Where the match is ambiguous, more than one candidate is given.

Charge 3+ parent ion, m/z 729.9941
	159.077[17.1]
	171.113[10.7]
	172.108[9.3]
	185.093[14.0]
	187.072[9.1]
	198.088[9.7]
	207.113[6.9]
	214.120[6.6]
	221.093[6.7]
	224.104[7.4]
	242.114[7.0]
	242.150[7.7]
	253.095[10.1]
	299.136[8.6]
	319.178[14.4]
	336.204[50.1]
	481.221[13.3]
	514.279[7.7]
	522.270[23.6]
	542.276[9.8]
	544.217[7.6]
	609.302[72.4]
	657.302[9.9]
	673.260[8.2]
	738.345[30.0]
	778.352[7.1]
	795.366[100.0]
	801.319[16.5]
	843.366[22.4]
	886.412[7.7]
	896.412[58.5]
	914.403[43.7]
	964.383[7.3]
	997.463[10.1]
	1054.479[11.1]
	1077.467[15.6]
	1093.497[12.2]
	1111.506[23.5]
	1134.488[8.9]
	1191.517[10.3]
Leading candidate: IGAYHDGEAYGGTTGESGEFR(+14.02)
Estimated probability: 0.85
PTMs: methylation on R21 | Explained intensity: 84% | Bonds covered: 15 of 20
What each peak is: internal GT (159.08); b2 (171.11); y1-NH3 (172.11); internal GE (187.07); internal YG (221.09); b3 (242.15); internal HD (253.10); y2-NH3 (319.18); y2 (336.20); a5 (514.28); y4 (522.27); b5 (542.28); y5 (609.30); b6 (657.30); y6 (738.35); y7 (795.37); b8 (843.37); a9 (886.41); y8 (896.41); b9 (914.40); y9 (997.46); y10 (1054.48); b10 (1077.47); y11-H2O (1093.50); y11 (1111.51); b11 (1134.49); b12 (1191.52)

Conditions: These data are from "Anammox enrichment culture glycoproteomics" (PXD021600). The study's record names Candidatus Kuenenia stuttgartensis and Candidatus Brocadia sapporoensis. Sample details: material: enrichment culture biomass. Digestion of the proteins employed trypsin. The instrument was Q Exactive, and the fragmentation method was HCD.